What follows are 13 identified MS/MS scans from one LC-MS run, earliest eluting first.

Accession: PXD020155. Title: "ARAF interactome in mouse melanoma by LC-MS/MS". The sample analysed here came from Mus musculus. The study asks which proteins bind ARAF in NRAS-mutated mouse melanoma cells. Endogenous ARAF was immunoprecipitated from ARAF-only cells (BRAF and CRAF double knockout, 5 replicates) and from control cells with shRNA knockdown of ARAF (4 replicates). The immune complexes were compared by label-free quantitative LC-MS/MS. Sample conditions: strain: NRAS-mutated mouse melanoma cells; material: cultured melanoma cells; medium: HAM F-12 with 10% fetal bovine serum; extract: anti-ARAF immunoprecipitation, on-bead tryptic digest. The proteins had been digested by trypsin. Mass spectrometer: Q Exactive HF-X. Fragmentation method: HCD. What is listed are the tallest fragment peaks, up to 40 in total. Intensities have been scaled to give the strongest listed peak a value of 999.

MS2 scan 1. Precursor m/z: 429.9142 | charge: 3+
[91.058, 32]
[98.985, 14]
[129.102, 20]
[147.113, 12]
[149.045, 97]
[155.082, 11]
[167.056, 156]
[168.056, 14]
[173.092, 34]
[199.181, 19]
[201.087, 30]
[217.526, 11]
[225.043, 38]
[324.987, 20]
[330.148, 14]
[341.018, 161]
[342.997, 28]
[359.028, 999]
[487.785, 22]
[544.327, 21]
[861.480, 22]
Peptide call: AEIIADKQSGKK, probability 90%
Error: +1.1 ppm | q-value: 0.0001 | From protein: Heterogeneous nuclear ribonucleoprotein A0 (Hnrnpa0, Q9CX86) | Species: Mus musculus | Order not fixed by the main ion series: A1-E2, A5-K11
Peak identities:
129.102  y1-H2O
147.113  y1
173.092  a2
201.087  b2
487.785  y9^2
544.327  y10^2
861.480  y8

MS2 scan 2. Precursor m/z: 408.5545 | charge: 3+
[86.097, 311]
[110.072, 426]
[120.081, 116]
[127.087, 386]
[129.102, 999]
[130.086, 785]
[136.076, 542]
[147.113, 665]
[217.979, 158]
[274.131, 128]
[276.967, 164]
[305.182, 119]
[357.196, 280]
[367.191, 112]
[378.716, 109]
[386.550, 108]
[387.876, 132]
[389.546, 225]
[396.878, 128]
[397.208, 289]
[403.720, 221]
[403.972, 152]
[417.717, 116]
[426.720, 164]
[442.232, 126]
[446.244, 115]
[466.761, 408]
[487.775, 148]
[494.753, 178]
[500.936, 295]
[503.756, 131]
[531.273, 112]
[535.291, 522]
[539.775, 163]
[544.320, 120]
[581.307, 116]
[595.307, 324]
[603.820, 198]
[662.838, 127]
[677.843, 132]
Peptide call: GPHVRADSVSAK, probability 99%
Error: -0.1 ppm | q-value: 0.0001 | From protein: Treacle protein (Tcof1, O08784) | Species: Mus musculus | Order not fixed by the main ion series: V4-D7, S8-V9
Peak identities:
110.072  immonium H
127.087  a2
129.102  y1-H2O
130.086  y1-NH3
147.113  y1
274.131  b3-H2O
305.182  y3
357.196  y10^3
367.191  b7^2
389.546  y11^3
466.761  y9^2
494.753  b10-H2O^2
503.756  b10^2
535.291  y10^2

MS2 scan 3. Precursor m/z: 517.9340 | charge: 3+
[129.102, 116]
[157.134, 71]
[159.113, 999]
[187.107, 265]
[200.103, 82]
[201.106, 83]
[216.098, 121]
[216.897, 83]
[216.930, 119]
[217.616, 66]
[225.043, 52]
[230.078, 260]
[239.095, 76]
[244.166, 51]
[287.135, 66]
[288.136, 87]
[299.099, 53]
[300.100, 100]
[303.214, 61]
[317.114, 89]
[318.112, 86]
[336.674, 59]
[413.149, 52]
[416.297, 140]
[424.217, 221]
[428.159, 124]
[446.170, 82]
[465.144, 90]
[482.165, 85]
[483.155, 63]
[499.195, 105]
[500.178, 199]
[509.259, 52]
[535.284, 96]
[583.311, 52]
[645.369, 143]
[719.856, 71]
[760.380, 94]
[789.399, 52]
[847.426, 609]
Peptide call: LASDHKDIHSSVSR, probability 90%
Error: +0.0 ppm | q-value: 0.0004 | Order not fixed by the main ion series: A2-D4, H5-I8, S10-R14
Peak identities:
157.134  a2
244.166  a3
336.674  y6^2
509.259  b9^2
535.284  y5
583.311  y10^2
719.856  y13^2

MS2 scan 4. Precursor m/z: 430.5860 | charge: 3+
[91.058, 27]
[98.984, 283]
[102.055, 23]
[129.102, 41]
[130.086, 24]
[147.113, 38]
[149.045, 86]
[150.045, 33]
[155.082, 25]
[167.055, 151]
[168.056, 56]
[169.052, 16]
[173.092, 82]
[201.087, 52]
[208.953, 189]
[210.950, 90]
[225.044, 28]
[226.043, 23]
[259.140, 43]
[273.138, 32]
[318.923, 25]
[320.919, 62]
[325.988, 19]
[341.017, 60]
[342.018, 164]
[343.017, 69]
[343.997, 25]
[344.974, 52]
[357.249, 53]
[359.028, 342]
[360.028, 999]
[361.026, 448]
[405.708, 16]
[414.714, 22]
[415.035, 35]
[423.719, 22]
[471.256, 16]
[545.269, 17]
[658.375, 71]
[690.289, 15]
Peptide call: RGHGHLTSLLAK, probability 90%
Error: -0.2 ppm | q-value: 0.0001 | From protein: Ubinuclein-1 (Ubn1, Q4G0F8) | Species: Mus musculus | Order not fixed by the main ion series: R1-H5, L6-S8, L9-A11
Peak identities:
129.102  y1-H2O
130.086  y1-NH3
147.113  y1
273.138  b5^2
414.714  b8-H2O^2
423.719  b8^2
471.256  b9-H2O^2
545.269  b5

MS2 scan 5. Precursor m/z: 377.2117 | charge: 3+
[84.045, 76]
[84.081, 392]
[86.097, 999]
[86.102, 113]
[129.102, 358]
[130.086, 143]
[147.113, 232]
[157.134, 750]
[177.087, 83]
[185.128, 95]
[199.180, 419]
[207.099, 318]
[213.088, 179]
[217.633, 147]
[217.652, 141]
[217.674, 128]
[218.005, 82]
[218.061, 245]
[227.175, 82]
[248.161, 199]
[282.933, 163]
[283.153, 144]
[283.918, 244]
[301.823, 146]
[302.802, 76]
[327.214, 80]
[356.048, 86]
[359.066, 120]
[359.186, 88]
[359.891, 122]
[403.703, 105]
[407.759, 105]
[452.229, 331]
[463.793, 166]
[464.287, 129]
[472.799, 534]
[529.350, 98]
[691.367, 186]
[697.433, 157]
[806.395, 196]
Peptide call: LLPDETGRTK, probability 99%
Error: -0.5 ppm | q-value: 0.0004 | From protein: Coilin (Coil, Q5SU73) | Species: Mus musculus | Order not fixed by the main ion series: E5-R8
Peak identities:
84.045  immonium E-H2O
84.081  immonium K-NH3
86.097  immonium L/I
129.102  y1-H2O
130.086  y1-NH3
147.113  y1
199.180  a2
227.175  b2
248.161  y2
301.823  y8^3
403.703  y7^2
452.229  y8^2
691.367  y6
806.395  y7

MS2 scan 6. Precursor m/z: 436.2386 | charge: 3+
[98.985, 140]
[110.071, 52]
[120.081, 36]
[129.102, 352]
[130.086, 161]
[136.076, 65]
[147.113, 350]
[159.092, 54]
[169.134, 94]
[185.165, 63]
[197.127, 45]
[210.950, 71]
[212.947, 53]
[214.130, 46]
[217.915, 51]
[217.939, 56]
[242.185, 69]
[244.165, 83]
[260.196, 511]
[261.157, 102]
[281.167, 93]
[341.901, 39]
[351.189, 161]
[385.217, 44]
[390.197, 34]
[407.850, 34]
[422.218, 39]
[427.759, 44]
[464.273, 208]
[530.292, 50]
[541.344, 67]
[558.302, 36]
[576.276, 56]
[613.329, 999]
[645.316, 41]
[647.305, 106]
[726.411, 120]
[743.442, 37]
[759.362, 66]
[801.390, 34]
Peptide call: GRHIPVAWENK, probability 99%
Error: -0.2 ppm | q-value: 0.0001 | From protein: HECT domain E3 ubiquitin protein ligase 4 (Hectd4, E9Q2E4) | Species: Mus musculus | Order not fixed by the main ion series: G1-R2
Peak identities:
110.071  immonium H
129.102  y1-H2O
130.086  y1-NH3
147.113  y1
159.092  immonium W
214.130  b2
261.157  y2
281.167  b5^2
351.189  b3
390.197  y3
422.218  y7^2
464.273  b4
576.276  y4
647.305  y5

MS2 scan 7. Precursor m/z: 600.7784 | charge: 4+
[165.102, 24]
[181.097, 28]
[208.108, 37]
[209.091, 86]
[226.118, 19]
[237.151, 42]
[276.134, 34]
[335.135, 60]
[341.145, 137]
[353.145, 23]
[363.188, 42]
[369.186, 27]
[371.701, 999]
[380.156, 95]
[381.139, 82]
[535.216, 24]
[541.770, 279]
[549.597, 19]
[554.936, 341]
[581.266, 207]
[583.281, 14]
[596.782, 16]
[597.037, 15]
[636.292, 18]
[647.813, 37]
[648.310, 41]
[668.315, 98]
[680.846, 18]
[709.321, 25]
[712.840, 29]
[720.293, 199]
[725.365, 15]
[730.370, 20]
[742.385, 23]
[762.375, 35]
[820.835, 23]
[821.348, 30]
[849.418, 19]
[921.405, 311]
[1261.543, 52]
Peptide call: QPGDPGADPRDPDPGADPGDRAAR, probability 90%
Error: -0.2 ppm | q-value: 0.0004 | From protein: A-kinase anchoring protein 17A (Akap17a, A0AAA9WW07) | Species: Mus musculus | Order not fixed by the main ion series: Q1-P2, G3-D4, P5-D8, P9-D11, P12-D13, P14-D17, P18-D20, R21-R24
Peak identities:
208.108  b2-H2O
209.091  b2-NH3
226.118  b2
237.151  y4^2
341.145  int DPGA
363.188  y7-NH3^2
369.186  int DPR
371.701  y7^2
380.156  b4-H2O
381.139  b4-NH3
535.216  b6-NH3
541.770  y11^2
554.936  y16^3
581.266  int PRDPD
647.813  y13^2
648.310  y13^2 iso1
668.315  y20^3
720.293  b8-H2O
725.365  y7-NH3
821.348  b17-NH3^2

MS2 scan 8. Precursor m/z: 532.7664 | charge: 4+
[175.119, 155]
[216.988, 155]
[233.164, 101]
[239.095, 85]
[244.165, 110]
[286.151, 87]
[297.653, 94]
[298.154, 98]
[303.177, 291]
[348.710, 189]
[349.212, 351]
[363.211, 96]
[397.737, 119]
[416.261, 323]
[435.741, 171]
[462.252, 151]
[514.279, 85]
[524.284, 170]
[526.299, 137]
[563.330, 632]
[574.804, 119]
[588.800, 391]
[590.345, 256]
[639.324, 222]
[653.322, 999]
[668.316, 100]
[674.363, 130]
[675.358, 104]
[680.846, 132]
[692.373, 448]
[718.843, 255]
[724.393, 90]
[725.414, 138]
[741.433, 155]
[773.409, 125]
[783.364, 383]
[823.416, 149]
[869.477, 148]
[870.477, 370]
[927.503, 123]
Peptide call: YRRKPMSQEEMEFIQR, probability 99%
Error: +0.5 ppm | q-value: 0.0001 | Order not fixed by the main ion series: Y1-Q8
Peak identities:
175.119  y1
286.151  y2-NH3
303.177  y2
416.261  y3
524.284  b8^2
563.330  y4
588.800  b9^2
653.322  b10^2
674.363  y5-H2O
692.373  y5
718.843  b11^2
783.364  b12^2
823.416  y6

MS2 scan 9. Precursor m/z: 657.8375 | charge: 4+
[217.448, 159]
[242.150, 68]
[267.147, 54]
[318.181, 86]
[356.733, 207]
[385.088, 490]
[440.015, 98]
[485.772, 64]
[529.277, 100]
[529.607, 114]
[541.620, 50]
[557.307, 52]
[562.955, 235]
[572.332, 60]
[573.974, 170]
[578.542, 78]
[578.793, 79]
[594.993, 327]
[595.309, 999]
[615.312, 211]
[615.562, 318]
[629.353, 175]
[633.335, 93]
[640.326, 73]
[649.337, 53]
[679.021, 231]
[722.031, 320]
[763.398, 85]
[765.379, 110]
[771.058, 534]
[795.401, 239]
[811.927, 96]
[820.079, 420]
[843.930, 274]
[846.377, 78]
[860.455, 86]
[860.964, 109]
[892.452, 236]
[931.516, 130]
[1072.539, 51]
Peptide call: GLFFEHDLRGQTQEEEVRPKGR, probability 90%
Error: +0.2 ppm | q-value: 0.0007 | From protein: Protein CASC3 (Casc3, Q8K3W3) | Species: Mus musculus | Order not fixed by the main ion series: G1-L2, L8-Q13, V17-R22
Peak identities:
318.181  b3
356.733  y6^2
485.772  y8^2
578.542  y19^4
578.793  y19^4 iso1
594.993  y15^3
615.312  y20^4
615.562  y20^4 iso1
633.335  y16^3
679.021  y17^3
722.031  y18^3
765.379  b13^2
771.058  y19^3
820.079  y20^3
846.377  b7

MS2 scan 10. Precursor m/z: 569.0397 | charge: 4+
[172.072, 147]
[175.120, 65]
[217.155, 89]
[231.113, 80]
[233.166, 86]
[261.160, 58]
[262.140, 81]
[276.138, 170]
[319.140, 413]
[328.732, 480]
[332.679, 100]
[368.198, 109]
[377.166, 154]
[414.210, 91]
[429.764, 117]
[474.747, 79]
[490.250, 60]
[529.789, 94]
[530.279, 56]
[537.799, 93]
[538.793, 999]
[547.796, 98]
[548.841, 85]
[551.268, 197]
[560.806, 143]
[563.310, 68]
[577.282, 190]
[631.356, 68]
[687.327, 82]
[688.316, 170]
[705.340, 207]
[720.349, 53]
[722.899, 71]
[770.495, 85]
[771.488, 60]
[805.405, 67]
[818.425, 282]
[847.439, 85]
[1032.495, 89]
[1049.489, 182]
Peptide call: RGEAHLAVNDFDLARADFQK, probability 90%
Error: -2.3 ppm | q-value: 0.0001 | From protein: Peptidyl-prolyl cis-trans isomerase FKBP4 (Fkbp4, P30416) | Species: Mus musculus | Order not fixed by the main ion series: R1-A4, N9-K20
Peak identities:
276.138  b5^2
332.679  b6^2
368.198  b7^2
414.210  b4
551.268  b5
720.349  y12^2
805.405  y14^2

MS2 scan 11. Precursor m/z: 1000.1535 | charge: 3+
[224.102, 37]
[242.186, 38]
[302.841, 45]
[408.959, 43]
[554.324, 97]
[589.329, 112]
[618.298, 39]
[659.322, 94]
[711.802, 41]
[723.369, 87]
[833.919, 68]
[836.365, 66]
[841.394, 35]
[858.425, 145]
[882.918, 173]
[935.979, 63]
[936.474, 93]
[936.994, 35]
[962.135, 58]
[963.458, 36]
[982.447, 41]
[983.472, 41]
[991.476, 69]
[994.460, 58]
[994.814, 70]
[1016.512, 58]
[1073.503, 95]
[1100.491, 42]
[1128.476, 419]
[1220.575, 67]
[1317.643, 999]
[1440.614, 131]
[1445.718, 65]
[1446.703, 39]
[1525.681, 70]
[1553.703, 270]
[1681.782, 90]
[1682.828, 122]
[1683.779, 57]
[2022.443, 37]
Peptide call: DRQAFSMYEPGSALKPFGGTPGDELATR, probability 90%
Error: +3.2 ppm | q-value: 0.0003 | From protein: ARF GTPase-activating protein GIT1 (Git1, Q68FF6) | Species: Mus musculus | Order not fixed by the main ion series: D1-F5, S6-M7, Y8-E9, P10-A13, G19-T20, P21-D23, E24-R28
Peak identities:
242.186  int LK
554.324  int PGSALK
589.329  y5
618.298  b5
659.322  y13^2
711.802  b13-H2O^2
723.369  y14^2
836.365  b7
841.394  b15^2
858.425  y8
935.979  y19^2
936.474  y19^2 iso1
963.458  b17^2
983.472  b18-NH3^2
994.460  precursor-NH3^3
1016.512  y10
1073.503  y11
1128.476  b9
1220.575  y12
1317.643  y13
1440.614  b13
1445.718  y14
1553.703  b14
1681.782  b15

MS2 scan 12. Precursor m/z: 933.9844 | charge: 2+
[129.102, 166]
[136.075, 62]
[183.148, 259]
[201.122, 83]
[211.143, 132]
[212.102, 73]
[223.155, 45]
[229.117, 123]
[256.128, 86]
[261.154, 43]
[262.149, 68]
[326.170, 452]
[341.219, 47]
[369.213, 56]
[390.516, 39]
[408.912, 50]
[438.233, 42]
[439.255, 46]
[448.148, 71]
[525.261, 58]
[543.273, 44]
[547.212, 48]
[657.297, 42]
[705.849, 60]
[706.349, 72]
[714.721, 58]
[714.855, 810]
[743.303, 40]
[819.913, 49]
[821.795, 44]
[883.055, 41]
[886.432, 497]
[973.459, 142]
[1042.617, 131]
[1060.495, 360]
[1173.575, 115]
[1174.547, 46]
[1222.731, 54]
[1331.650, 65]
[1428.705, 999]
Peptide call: DLPIPGTISSPGGGNLESR, probability 99%
Error: +3.2 ppm | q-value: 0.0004 | Order not fixed by the main ion series: D1-L2, G6-T7, P11-E17, S18-R19
Peak identities:
183.148  int LP-CO
201.122  a2
211.143  int LP
212.102  int PGG
229.117  b2
256.128  int PGT
262.149  y2
326.170  b3
369.213  int IPGT
439.255  b4
543.273  int PGTISS
705.849  y15-H2O^2
706.349  y15-NH3^2
714.855  y15^2
819.913  y17^2
886.432  y9
973.459  y10
1060.495  y11
1173.575  y12
1331.650  y14
1428.705  y15

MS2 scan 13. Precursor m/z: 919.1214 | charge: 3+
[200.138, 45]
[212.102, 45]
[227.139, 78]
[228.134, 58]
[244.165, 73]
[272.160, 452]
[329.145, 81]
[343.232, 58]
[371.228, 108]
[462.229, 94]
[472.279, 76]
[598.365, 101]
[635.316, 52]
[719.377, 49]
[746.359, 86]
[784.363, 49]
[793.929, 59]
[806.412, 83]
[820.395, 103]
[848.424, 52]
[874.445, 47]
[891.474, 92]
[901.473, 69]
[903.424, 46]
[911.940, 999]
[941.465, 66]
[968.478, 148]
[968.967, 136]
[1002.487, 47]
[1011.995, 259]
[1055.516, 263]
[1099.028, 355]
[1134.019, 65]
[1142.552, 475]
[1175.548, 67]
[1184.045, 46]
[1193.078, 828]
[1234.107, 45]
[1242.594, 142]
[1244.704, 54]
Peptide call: SALVTSSSSLPSFPSTLSWSRDESAR, probability 90%
Error: -1.3 ppm | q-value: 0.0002 | From protein: ARF GTPase-activating protein GIT2 (Git2, Q9JLQ2) | Species: Mus musculus | Order not fixed by the main ion series: S1-L3, P11-F13, P14-D22, E23-R26
Peak identities:
244.165  a3
272.160  b3
343.232  a4
371.228  b4
462.229  y4
472.279  b5
746.359  y13^2
820.395  b9
903.424  y16-NH3^2
911.940  y16^2
968.478  y17^2
1011.995  y18^2
1055.516  y19^2
1099.028  y20^2
1134.019  y21-NH3^2
1142.552  y21^2
1184.045  y22-H2O^2
1193.078  y22^2
1234.107  y23-NH3^2
1242.594  y23^2